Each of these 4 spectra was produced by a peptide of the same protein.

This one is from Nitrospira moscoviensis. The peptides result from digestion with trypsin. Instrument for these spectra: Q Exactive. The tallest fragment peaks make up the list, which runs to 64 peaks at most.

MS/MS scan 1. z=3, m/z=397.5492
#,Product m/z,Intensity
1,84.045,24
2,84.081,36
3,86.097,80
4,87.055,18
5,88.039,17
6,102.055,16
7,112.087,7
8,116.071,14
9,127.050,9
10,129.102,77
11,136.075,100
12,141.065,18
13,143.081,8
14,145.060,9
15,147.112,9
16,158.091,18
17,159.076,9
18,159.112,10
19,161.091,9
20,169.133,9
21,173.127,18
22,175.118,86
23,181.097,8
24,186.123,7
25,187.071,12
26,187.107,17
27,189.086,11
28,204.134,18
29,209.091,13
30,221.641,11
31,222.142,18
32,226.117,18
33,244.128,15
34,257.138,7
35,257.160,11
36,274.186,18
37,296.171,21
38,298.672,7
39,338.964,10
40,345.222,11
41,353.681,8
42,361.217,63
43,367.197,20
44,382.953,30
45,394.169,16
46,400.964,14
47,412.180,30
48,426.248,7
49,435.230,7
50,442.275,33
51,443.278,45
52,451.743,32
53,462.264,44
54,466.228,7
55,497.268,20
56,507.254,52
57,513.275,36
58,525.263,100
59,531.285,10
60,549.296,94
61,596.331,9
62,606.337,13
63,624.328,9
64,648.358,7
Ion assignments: 525.263 = b5-H2O, 549.296 = y5, 175.118 = y1, 86.097 = immonium L/I, 361.217 = y3, 462.264 = y4, 84.081 = immonium K-NH3, 412.180 = b4-H2O, 84.045 = immonium E-H2O, 274.186 = y2, 158.091 = y1-NH3, 88.039 = immonium D, 102.055 = a1, 187.071 = b2, 257.160 = y2-NH3, 531.285 = y5-H2O, 624.328 = b6-H2O, 159.076 = a2, 112.087 = immonium R-NH3, 648.358 = y6
Call: EGDKLVSTSVR
P(correct): 99%

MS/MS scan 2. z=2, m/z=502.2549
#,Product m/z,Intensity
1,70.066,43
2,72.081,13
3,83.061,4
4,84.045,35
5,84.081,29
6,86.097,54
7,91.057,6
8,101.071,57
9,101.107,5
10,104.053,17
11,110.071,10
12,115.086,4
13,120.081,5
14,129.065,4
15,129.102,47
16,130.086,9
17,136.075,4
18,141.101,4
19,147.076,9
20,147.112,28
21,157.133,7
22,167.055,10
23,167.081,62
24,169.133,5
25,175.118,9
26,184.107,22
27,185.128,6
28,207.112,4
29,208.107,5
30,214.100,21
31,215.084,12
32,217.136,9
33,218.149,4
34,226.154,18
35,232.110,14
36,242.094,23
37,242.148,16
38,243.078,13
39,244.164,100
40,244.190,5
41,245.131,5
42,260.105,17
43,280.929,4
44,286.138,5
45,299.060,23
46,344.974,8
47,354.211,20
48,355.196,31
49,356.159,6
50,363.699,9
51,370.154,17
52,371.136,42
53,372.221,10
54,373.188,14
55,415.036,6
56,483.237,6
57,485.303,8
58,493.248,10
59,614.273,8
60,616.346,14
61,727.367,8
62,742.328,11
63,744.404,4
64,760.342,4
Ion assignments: 244.164 = y2, 101.071 = a1, 86.097 = immonium L/I, 129.102 = y1-H2O, 70.066 = immonium P, 371.136 = b3-NH3, 84.045 = immonium Q-NH3, 355.196 = y3-NH3, 84.081 = immonium K-NH3, 147.112 = y1, 242.094 = b2-H2O, 354.211 = y3-H2O, 226.154 = y2-H2O, 260.105 = b2, 104.053 = immonium M, 370.154 = b3-H2O, 242.148 = int IQ, 373.188 = int QMI, 232.110 = a2, 616.346 = y5, 243.078 = b2-NH3, 742.328 = b6-H2O, 372.221 = y3, 493.248 = parent-H2O²⁺, 217.136 = int MI-CO, 130.086 = y1-NH3, 485.303 = y4, 614.273 = b5-H2O, 245.131 = int MI, 101.107 = immonium K, 760.342 = b6, 744.404 = y6
Call: QMQMIQPK
P(correct): 99%

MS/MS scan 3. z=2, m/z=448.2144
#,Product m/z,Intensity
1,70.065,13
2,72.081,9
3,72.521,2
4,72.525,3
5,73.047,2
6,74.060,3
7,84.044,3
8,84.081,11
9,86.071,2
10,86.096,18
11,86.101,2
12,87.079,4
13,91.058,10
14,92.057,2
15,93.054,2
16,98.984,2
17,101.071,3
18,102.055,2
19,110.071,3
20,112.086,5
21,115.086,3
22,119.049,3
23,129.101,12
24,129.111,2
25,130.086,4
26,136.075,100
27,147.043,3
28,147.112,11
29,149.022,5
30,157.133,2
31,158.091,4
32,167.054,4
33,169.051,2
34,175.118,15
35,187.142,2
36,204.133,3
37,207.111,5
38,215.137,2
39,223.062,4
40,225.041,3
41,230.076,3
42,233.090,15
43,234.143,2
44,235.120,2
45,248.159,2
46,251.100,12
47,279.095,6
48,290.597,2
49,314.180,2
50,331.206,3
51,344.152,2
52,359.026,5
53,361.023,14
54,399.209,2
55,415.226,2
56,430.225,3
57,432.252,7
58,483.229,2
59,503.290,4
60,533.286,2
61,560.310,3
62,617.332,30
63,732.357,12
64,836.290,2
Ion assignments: 136.075 = immonium Y, 617.332 = y7, 175.118 = y1, 732.357 = y8, 251.100 = a2, 72.081 = immonium V, 432.252 = y4, 279.095 = b2, 112.086 = immonium R-NH3, 158.091 = y1-NH3, 503.290 = y5, 331.206 = y3, 560.310 = y6, 74.060 = immonium T, 230.076 = int DGG, 314.180 = y3-NH3, 415.226 = y4-NH3, 129.111 = immonium R
Call: YDGGATGVR
P(correct): 99%

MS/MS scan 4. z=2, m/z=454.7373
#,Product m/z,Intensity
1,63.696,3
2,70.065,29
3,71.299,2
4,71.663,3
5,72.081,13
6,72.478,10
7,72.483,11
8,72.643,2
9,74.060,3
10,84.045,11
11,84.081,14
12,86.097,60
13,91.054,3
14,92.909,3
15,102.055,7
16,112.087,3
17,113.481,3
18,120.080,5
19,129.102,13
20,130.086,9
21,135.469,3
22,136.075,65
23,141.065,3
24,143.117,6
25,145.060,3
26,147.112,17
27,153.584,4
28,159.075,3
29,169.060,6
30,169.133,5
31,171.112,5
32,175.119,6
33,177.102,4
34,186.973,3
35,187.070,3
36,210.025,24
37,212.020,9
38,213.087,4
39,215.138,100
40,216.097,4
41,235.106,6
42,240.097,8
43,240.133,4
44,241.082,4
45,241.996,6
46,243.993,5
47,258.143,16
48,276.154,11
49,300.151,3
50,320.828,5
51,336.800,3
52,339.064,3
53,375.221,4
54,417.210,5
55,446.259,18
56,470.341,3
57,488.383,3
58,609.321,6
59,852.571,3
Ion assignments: 136.075 = immonium Y, 86.097 = immonium L/I, 446.259 = y4, 147.112 = y1, 258.143 = y2-H2O, 84.081 = immonium K-NH3, 72.081 = immonium V, 129.102 = y1-H2O, 84.045 = immonium E-H2O, 276.154 = y2, 130.086 = y1-NH3, 102.055 = a1, 143.117 = int GL-CO, 169.060 = b2-H2O, 609.321 = y5, 235.106 = int YA, 171.112 = int GL, 375.221 = y3, 187.070 = b2, 159.075 = a2, 300.151 = b3
Call: EGLYAVEK
P(correct): 99%

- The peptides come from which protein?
  Membrane protein insertase YidC (oxaA, A0A0K2G780).

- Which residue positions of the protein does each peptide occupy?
  EGLYAVEK (154-161), YDGGATGVR (179-187), EGDKLVSTSVR (287-297), QMQMIQPK (394-401).

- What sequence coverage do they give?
  Residues covered: 36; residues in the protein: 563; coverage: 6%.